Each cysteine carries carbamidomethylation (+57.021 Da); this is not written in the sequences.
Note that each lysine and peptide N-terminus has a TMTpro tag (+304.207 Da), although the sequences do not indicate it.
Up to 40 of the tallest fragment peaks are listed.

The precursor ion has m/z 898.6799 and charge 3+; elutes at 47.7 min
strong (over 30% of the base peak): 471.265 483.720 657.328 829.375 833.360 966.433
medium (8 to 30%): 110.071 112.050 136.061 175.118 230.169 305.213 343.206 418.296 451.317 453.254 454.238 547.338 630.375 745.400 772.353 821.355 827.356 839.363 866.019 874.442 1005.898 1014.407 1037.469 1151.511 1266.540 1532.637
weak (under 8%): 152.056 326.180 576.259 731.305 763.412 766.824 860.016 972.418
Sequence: IET[Phospho]DEES[Phospho]CDNAHGDADQPAR
Probability correct: 90%
PTMs: phosphorylation on T3 and phosphorylation on S7
Calculated mass: 2693.0274 Da
Measured neutral mass: 2693.018 Da
Order taken from the database: T3-E5, E6-C8, A15-D16, P18-A19
Matched peaks: y8 829.375, y4 471.265, y9++ 483.720, y9 966.433, y6 657.328, Imm-H 110.071, b4-H3PO4 745.400, precursor-H3PO4+++ 866.019, y3 343.206, b1 418.296, y1 175.118, b5-H3PO4 874.442, y7 772.353, y4-H2O 453.254, b2 547.338, y4-NH3 454.238, y10 1037.469, y11 1151.511, y12 1266.540, b3-H3PO4 630.375, cleaved tag 305.213, y11++ 576.259, b5 972.418, y3-NH3 326.180

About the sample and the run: The sample: fraction: 1. The enzyme used for digestion was trypsin. The peptide ions were fragmented by HCD.